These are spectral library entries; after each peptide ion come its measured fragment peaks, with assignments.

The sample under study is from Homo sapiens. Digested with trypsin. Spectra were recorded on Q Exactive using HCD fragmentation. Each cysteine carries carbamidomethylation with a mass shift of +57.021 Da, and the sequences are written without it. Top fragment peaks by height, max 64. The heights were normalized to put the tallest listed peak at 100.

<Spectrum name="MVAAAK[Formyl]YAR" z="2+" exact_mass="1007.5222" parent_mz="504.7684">
<mass>110.072 112.076 115.087 120.081 129.103 130.086 136.076 141.102 143.082 143.118 147.113 157.097 158.101 166.062 167.056 169.097 171.113 175.119 178.054 183.076 199.181 203.122 207.114 210.026 214.120 228.135 231.117 231.139 234.125 244.167 251.151 268.166 293.016 299.063 299.173 302.154 320.162 324.660 333.665 335.220 355.683 370.211 382.176 391.181 392.194 400.983 404.187 409.219 413.194 418.995 565.315 636.350 637.346 669.433 670.428 707.387 739.376 765.355 774.429 778.420 782.385 877.492 878.506 922.474</mass>
<h>21 11 6 12 39 15 24 6 5 6 18 3 53 5 3 12 4 29 4 3 14 100 4 22 3 11 34 3 4 5 5 3 16 6 5 11 5 4 3 12 4 4 4 5 4 3 5 12 19 24 15 27 5 11 5 32 5 5 5 99 5 12 4 4</h>
<ann>"" "" "int(AA-CO)" "" "" "" "immonium Y" "" "int(AA)" "int(VA-CO)" "" "" "" "" "" "" "int(VA)" "y_1" "" "" "" "a_2" "" "" "int(AAA)" "int(AK[Formyl])" "b_2" "" "" "" "" "" "" "" "int(AAK[Formyl])" "b_3" "int(K[Formyl]Y)" "" "" "" "" "int(AAAK[Formyl])" "" "" "y_3-NH3" "" "" "y_3" "" "" "y_4" "y_5" "" "" "" "y_6" "" "" "" "y_7" "" "y_8" "" ""</ann>
</Spectrum>
Confidence: 0.90